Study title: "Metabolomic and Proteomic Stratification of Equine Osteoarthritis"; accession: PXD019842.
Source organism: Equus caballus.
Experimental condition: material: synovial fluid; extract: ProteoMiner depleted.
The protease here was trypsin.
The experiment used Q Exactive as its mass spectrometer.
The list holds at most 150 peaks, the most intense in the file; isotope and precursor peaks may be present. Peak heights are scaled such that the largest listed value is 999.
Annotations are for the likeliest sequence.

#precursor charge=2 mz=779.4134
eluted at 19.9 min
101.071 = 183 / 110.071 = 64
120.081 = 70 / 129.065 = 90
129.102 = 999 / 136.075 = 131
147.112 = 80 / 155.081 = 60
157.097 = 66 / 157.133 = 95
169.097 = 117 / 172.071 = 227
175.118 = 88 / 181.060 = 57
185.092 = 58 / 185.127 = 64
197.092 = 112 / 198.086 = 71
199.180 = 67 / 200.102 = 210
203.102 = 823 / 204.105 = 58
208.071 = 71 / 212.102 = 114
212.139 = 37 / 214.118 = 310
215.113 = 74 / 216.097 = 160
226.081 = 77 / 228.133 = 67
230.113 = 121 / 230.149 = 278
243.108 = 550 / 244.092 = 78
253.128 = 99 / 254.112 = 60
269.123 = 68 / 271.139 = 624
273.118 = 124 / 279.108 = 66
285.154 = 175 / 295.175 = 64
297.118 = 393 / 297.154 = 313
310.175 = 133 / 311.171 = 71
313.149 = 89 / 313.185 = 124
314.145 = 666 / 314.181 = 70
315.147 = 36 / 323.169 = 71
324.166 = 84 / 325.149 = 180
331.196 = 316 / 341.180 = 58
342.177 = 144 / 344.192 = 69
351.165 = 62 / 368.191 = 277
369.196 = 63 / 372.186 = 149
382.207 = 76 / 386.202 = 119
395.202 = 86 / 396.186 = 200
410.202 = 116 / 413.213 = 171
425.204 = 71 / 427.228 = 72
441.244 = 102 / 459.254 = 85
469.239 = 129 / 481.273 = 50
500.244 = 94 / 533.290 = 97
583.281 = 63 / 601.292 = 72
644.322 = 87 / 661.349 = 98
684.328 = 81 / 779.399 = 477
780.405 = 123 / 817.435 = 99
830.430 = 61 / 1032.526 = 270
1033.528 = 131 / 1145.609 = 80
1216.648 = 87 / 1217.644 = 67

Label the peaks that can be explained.
203.102 (y2) | 314.145 (internal-NGAA) | 271.139 (b3) | 243.108 (internal-NGA) | 331.196 (y3) | 214.118 (b2) | 1032.526 (y10) | 200.102 (internal-GAA) | 396.186 (b5-17) | 101.071 (imm(Q)) | 325.149 (b4-17) | 285.154 (internal-QGV) | 413.213 (b5) | 372.186 (internal-SQGV) | 342.177 (b4) | 1033.528 (y10 M+1) | 273.118 (internal-SQG) | 313.185 (y3-18) | 386.202 (internal-ISQG) | 197.092 (b2-17) | 817.435 (y8) | 253.128 (b3-18) | 661.349 (y6) | 533.290 (y5) | 1216.648 (y12) | 644.322 (y6-17) | 395.202 (b5-18) | 459.254 (internal-QTTK) | 324.166 (b4-18) | 1145.609 (y11) | 314.181 (a4) | 1217.644 (y12 M+1) | 254.112 (b3-17) | 185.092 (y2-18) | 204.105 (y2 M+1) | 315.147 (internal-NGAA M+1)

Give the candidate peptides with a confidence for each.
VNGAAISQGVQTTKPS
Match confidence: confident

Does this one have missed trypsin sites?
No, none.